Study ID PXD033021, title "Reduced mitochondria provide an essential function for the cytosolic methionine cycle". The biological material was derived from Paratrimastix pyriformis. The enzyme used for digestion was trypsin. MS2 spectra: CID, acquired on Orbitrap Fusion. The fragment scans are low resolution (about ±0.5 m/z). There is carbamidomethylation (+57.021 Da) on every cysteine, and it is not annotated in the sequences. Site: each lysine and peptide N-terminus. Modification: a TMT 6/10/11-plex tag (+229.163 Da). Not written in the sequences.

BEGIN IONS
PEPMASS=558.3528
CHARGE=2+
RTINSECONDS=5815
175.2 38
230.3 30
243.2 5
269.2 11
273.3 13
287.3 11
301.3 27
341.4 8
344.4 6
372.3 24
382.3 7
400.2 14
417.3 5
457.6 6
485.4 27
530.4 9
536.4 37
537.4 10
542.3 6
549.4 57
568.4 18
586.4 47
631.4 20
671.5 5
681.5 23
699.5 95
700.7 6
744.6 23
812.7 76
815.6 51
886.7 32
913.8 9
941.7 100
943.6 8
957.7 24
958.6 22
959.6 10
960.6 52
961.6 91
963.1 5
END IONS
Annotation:
  175.2 y1
  417.3 y3
  530.4 y4
  631.4 y5
  744.6 y6
  815.6 y7
  301.3 b1
  372.3 b2
  485.4 b3
  586.4 b4
  699.5 b5
  812.7 b6
  941.7 b7
  287.3 y2-NH3
  400.2 y3-NH3
  568.4 b4-H2O
  681.5 b5-H2O
  273.3 a1
  344.4 a2
  457.6 a3
  671.5 a5
  549.4 precursor-H2O++
Suggested sequence: AALTLLER
Estimated confidence: confident
Formula: C47[13C]4H91N12[15N]O14
Theoretical neutral mass: 1114.6913 Da
Mass error: -0.2 ppm
Explained intensity: 65%
Cleavages seen: 7 of 7
Protein match: 60S ribosomal protein L5 (PAPYR_5505, A0ABQ8UHN3)
Location: 445-452
Taxon: Paratrimastix pyriformis
Neutral mass: 1114.691 Da
Order not fixed by the main ion series: none